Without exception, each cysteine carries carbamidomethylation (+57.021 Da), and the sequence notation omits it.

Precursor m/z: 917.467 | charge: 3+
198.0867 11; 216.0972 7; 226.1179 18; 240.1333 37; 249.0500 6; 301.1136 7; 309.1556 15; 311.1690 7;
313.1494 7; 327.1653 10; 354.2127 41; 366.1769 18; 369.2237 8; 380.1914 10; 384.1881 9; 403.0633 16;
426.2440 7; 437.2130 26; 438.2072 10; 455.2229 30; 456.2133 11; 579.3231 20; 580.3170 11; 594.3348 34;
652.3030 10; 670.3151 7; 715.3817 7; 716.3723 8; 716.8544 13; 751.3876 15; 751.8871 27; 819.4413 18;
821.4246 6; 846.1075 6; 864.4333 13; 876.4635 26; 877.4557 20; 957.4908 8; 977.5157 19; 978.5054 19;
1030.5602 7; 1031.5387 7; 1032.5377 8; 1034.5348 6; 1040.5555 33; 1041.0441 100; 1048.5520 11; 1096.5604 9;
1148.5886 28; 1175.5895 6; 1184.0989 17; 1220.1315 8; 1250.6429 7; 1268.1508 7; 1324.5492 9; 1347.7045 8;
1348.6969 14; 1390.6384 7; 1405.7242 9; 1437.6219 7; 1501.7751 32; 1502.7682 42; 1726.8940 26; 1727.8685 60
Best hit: GSAPAASQPAGKPQ[Deamidated]PGPTTATGPQPAGPPR (good)
Molecular formula: C118H188N36O40
Monoisotopic mass: 2749.3784 Da
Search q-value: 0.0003
Measured neutral mass: 2749.379 Da
Explained peaks: 369.22 y3; 426.24 y4; 594.33 y6; 819.44 y8; 876.46 y9; 977.52 y10; 1048.55 y11; 1250.64 y13; 1347.70 y14; 1501.78 y16; 751.39 y16^2+; 1727.87 y18; 864.43 y18^2+; 1041.04 y22^2+; 1148.59 y24^2+; 1184.10 y25^2+; 1268.15 y27^2+; 216.10 b3; 313.15 b4; 384.19 b5; 455.22 b6; 670.32 b8; 1031.54 y11-17; 1032.54 y22-17^2+; 1096.56 y23-17^2+; 1175.59 y25-17^2+; 198.09 b3-18; 366.18 b5-18; 437.21 b6-18; 652.30 b8-18; 226.12 internal QP; 240.13 internal APA; 311.17 internal APAA; 327.17 internal SAPA; 354.21 internal PAGK; 380.19 internal GPQP; 1502.77 y16 iso1

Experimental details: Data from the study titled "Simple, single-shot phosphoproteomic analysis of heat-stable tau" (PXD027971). Species listed for the study: Macaca mulatta and Rattus norvegicus. The study develops an antibody-free, single-shot LC-MS/MS method to profile phosphorylation across the whole heat-stable tau protein, first in young versus aged rat frontal cortex and then in rhesus macaque prefrontal cortex. Macaques of different ages, young (<18 years) and aged (>18 years), including an aged animal with known low tau phosphorylation, were analysed. Each sample was run as total lysate and after TiO2 phosphopeptide enrichment, using either DTT or TCEP reduction. Experimental condition: material: dorsolateral prefrontal cortex; time: 15.5 years of age; age group: young; extract: heat-stable fraction, total lysate (unenriched). Proteins were digested with trypsin. Source instrument: Q Exactive.